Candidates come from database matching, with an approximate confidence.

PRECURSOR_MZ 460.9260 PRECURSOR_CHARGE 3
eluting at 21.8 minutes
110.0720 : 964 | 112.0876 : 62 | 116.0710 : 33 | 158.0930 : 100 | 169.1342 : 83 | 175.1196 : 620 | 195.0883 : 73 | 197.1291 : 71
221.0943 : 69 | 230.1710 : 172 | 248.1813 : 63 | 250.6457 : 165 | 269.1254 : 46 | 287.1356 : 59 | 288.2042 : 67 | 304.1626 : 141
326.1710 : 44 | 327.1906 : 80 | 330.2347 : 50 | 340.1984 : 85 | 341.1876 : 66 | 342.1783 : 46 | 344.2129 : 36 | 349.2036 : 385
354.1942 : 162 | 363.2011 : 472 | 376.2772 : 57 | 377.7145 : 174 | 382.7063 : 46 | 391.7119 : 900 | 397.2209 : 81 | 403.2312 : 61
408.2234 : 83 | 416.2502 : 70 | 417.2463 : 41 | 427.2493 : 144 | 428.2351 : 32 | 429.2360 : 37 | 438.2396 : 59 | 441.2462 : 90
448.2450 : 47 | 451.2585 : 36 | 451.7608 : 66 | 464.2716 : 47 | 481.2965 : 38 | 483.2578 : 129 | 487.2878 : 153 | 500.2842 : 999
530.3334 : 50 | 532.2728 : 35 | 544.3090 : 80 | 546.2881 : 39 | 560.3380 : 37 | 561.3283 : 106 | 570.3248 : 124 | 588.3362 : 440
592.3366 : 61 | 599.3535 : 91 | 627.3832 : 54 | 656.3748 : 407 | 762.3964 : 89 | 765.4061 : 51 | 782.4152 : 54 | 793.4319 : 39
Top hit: [TMT6plex]-WATHGVPVER (almost certain)
Modified residues: a TMT 6/10/11-plex tag on the N-terminus; Calculated mass: 1379.7513 Da; Precursor error: +3.5 ppm; Bonds covered: 9 of 9; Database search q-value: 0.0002; Protein: Glutamine--fructose-6-phosphate aminotransferase [isomerizing] (glmS, A0ABX6NHY8); Residues: 75-84; Organism: Oceanidesulfovibrio marinus; Precursor neutral mass: 1379.756 Da
Fragment annotation:
ion	m/z
imm H	110.0720
imm R-NH3	112.0876
y1-NH3	158.0930
int(VP-CO)	169.1342
y1	175.1196
int(HG)	195.0883
int(VP)	197.1291
intact tag	230.1710
y4^2	250.6457
y2-NH3	287.1356
y2	304.1626
int(PVE)	326.1710
b4-H2O^2	354.1942
b4^2	363.2011
b5-H2O^2	382.7063
b5^2	391.7119
y7^2	397.2209
y3	403.2312
b1	416.2502
b6^2	441.2462
b2	487.2878
y4	500.2842
a3	560.3380
b3-H2O	570.3248
b3	588.3362
y5	599.3535
y6	656.3748
b5	782.4152
y7	793.4319

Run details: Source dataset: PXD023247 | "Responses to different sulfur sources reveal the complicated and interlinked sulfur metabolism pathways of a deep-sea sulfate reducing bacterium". Organism of origin: Oceanidesulfovibrio marinus. Recorded for this sample: run type: fraction series; strain: CS1; material: cells. Protein digestion was performed with trypsin. The spectra come from Q Exactive Plus, and fragmentation was by HCD.